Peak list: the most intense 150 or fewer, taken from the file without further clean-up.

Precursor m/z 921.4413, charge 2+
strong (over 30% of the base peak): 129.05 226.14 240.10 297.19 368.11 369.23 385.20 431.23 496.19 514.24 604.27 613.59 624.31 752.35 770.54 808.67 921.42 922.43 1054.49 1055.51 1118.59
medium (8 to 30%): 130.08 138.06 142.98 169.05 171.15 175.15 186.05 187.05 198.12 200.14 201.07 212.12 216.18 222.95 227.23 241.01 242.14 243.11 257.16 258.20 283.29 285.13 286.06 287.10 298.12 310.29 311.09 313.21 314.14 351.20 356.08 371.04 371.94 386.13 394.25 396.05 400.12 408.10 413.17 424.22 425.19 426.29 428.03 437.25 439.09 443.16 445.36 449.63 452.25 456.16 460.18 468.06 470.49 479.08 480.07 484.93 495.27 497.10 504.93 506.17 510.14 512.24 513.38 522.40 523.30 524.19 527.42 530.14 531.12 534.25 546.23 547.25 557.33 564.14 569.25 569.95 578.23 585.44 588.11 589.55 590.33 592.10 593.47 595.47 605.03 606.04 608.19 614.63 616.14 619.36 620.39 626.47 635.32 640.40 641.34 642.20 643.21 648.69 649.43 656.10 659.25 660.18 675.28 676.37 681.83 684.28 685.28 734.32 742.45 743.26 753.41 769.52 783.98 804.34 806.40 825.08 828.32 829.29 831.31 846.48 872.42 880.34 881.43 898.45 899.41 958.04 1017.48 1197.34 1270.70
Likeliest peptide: KPAAKKAGS[Phospho]DAAAS[Phospho]RPR
Confidence: almost certain, 99%
Mods: phosphorylation on S9 and phosphorylation on S14
Formula: C70H126N26O28P2
Theoretical neutral mass: 1840.8710 Da
Mass error: -1.6 ppm
Explained intensity: 12%
Precursor neutral mass: 1840.868 Da
Ions assigned: 175.15 (y1) | 198.12 (a2) | 226.14 (b2) | 297.19 (b3) | 351.20 (b4-NH3) | 368.11 (b4) | 428.03 (y3) | 496.19 (b5) | 497.10 (b5 isotope) | 624.31 (b6) | 752.35 (b8) | 753.41 (b8 isotope)

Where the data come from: Sample: Mus musculus. The sample: material: endothelial cells. The instrument used was Orbitrap Fusion Lumos. Expect fragment mass errors of up to 0.5 m/z.